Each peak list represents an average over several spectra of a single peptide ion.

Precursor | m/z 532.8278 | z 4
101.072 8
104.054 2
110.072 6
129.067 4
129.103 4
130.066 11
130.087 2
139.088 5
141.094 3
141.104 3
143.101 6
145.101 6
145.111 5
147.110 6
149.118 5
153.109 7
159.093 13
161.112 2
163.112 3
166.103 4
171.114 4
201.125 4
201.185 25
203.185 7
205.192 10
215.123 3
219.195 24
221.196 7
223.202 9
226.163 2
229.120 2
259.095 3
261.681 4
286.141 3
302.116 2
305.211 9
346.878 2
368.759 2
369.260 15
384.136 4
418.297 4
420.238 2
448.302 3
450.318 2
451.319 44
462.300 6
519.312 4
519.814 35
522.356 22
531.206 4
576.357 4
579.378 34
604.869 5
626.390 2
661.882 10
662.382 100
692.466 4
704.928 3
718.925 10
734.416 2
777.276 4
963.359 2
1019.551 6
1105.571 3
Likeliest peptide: [+304.2054]-K[+304.2054]WDLGDILGAK[+304.2054]
P(correct): 0.99
Elemental formula: C77[13C]21H162N23[15N]3O25; Theoretical neutral mass: 2127.2820 Da; Explained intensity: 59%; Protein: Lysine--tRNA ligase (lysS, P0A8N3); Protein positions: 115-125; Species: Escherichia coli; Order taken from the database: none
Interpreted peaks: 451.319 (y1), 226.163 (y1++), 522.356 (y2), 261.681 (y2++), 579.378 (y3), 692.466 (y4), 369.260 (b1++), 462.300 (b2++), 519.814 (b3++), 576.357 (b4++), 604.869 (b5++), 662.382 (b6++), 718.925 (b7++), 101.072 (GA-CO internal), 129.067 (GA internal), 171.114 (LG internal), 201.125 (DL-CO internal), 229.120 (DL internal), 286.141 (DLG internal), 302.116 (WD internal), 159.093 (immonium W), 305.211 (whole tag)

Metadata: Species: Escherichia coli. For these spectra the fragmentation method was HCD.